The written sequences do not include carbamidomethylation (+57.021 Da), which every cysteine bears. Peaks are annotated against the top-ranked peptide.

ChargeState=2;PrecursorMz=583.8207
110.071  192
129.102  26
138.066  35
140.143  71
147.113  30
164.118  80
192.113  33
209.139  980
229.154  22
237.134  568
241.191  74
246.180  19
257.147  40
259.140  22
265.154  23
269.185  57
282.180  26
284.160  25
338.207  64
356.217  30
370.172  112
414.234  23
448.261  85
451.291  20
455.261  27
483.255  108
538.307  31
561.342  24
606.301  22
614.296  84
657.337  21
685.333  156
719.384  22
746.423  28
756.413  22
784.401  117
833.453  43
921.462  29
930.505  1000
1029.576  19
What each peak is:
147.113	y1 +K
246.180	y2 +V
448.261	y4 +MA
561.342	y5 +I
746.423	y7 +GQ
833.453	y8 +S
930.505	y9 +P
1029.576	y10 +V
237.134	b2 +HV
606.301	b6
719.384	b7 +I
921.462	b9 +MA
129.102	y1-H2O
229.154	y2-NH3
209.139	a2
284.160	internal VPS
370.172	internal PSGQ
483.255	internal PSGQI
614.296	internal PSGQIM
110.071	H immonium
Top candidate: HVPSGQIMAVK - 99%
Calculated monoisotopic mass: 1165.6278 Da; Share of listed intensity explained: 78%; Bonds covered: 8 of 10; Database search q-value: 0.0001; Observed mass: 1165.627 Da; Order taken from the database: G5-Q6, M8-A9

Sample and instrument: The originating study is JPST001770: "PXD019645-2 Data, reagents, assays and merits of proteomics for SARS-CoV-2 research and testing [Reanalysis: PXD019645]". The proteins were cleaved with trypsin. Spectra were acquired on Orbitrap Fusion Lumos.